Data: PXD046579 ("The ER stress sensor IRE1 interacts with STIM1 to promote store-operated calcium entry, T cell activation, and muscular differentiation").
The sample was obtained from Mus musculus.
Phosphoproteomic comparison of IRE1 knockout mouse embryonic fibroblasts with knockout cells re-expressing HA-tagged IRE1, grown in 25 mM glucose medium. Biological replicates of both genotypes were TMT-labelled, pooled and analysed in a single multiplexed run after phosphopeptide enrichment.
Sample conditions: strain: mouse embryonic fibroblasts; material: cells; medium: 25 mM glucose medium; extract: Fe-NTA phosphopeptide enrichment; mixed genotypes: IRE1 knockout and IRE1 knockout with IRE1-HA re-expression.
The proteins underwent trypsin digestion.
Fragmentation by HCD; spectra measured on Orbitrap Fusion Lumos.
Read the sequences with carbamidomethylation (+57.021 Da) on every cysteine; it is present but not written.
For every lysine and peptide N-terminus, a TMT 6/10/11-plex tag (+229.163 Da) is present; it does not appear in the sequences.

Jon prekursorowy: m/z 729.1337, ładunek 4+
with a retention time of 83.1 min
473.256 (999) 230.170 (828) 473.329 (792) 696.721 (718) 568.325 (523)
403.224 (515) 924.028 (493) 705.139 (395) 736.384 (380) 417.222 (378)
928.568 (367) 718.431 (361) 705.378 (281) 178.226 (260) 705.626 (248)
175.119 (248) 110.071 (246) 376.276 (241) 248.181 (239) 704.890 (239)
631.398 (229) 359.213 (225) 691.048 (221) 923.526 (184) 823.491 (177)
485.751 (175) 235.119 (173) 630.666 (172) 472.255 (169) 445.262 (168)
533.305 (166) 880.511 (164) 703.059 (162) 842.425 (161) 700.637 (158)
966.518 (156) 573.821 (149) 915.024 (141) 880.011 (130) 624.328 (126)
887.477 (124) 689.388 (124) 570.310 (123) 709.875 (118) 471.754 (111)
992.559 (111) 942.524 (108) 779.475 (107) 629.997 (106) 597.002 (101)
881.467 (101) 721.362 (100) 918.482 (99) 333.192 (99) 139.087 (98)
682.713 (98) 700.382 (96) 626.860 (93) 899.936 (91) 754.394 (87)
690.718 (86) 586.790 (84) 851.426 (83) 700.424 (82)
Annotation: immonium H at 110.071, cleaved tag at 230.170, b1 at 359.213, y1 at 376.276, a2 at 445.262, b2 at 473.256, y2 at 473.329, b7-98(2+) at 485.751, b3 at 570.310, y4 at 631.398, y5-18 at 700.424, y5 at 718.431, b5-98 at 736.384, y11(2+) at 779.475, y13(2+) at 880.011, y13(2+) iso1 at 880.511, y14(2+) at 923.526, y7 at 928.568
Top candidate: ENPPS[+79.9663]PHSNSSGKQPLSGTPK
Match probability: 0.98
Other candidates: none
Mods: phosphorylation on S5; Calculated mass: 2912.5002 Da; Intensity explained: 40%; Bond coverage: 11 of 20; Protein: Swi5-dependent recombination DNA repair protein 1 homolog (Sfr1, Q8BP27); Taxon: Mus musculus; Residues the ladder does not order: P4-H7, N9-S10, S11-Q14, P15-L16, G18-T19